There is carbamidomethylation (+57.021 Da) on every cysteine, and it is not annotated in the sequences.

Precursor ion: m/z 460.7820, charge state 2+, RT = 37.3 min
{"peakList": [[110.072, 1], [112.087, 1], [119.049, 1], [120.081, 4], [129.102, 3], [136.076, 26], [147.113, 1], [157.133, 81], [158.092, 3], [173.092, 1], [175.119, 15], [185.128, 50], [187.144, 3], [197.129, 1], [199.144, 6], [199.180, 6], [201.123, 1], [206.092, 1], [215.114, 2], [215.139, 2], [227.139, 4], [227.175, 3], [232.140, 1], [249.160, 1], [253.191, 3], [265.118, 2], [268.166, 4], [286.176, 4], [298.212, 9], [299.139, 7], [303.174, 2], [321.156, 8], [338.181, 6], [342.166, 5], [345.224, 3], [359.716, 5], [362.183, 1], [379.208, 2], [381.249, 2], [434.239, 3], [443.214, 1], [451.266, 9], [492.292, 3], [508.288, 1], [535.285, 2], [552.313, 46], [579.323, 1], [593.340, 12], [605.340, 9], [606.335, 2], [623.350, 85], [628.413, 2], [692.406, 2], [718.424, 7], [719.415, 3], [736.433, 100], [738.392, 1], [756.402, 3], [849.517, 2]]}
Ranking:
- ALLATLYR, near certain
Chemical formula: C43H73N11O11
Precursor mass error: +0.4 ppm
Backbone bonds with an ion: 7 of 7
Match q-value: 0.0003
Protein match: Protein unc-45 homolog B (UNC45B, Q8IWX7)
Species: Homo sapiens
Annotation:
| m/z | ion |
|---|---|
| 175.12 | y1 |
| 338.18 | y2 |
| 451.27 | y3 |
| 552.31 | y4 |
| 623.35 | y5 |
| 736.43 | y6 |
| 849.52 | y7 |
| 185.13 | b2 |
| 298.21 | b3 |
| 158.09 | y1-NH3 |
| 321.16 | y2-NH3 |
| 434.24 | y3-NH3 |
| 535.29 | y4-NH3 |
| 605.34 | y5-H2O |
| 303.17 | y5-H2O 2+ |
| 718.42 | y6-H2O |
| 359.72 | y6-H2O 2+ |
| 157.13 | a2 |
| 173.09 | internal-AT |
| 187.14 | internal-TL-CO |
| 197.13 | internal-TL-H2O |
| 199.18 | internal-LL-CO |
| 215.14 | internal-TL |
| 227.18 | internal-LL |
| 268.17 | internal-LAT-H2O |
| 286.18 | internal-LAT |
| 112.09 | Imm-R-NH3 |
| 136.08 | Imm-Y |

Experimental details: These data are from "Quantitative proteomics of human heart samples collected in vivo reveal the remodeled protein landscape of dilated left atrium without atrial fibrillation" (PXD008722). The sample was prepared from Homo sapiens. Proteolytic enzyme: trypsin. Mass spectrometer Q Exactive, fragmentation HCD.